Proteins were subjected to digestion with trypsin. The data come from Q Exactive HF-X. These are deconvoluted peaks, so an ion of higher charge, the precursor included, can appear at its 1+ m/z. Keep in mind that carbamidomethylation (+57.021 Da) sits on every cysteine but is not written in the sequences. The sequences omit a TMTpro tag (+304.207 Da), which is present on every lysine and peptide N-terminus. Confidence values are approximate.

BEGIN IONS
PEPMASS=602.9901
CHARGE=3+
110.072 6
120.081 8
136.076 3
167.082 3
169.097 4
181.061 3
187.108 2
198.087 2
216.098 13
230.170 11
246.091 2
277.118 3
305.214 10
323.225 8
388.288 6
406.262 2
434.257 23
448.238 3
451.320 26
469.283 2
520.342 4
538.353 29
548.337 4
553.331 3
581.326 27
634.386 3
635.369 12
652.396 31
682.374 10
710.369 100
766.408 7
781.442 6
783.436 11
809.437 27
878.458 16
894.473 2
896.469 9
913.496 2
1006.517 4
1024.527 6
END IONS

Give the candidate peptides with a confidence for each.
EFEVSQMNSK, 0.99

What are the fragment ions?
451.320 → y(1)
538.353 → y(2)
652.396 → y(3)
783.436 → y(4)
434.257 → b(1)
581.326 → b(2)
710.369 → b(3)
809.437 → b(4)
896.469 → b(5)
1024.527 → b(6)
520.342 → y(2)-18
634.386 → y(3)-18
635.369 → y(3)-17
766.408 → y(4)-17
894.473 → y(5)-17
878.458 → b(5)-18
1006.517 → b(6)-18
406.262 → a(1)
553.331 → a(2)
682.374 → a(3)
781.442 → a(4)
169.097 → int. VS-18
187.108 → int. VS
198.087 → int. SQ-18
216.098 → int. SQ
246.091 → int. MN
277.118 → int. FE
120.081 → imm(F)
305.214 → whole tag

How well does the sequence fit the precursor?
Referenced to the computed m/z of 602.9899, the error is +0.3 ppm.

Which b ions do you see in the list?
b1, b2, b3, b4, b5 and b6.

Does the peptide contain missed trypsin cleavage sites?
The peptide contains none.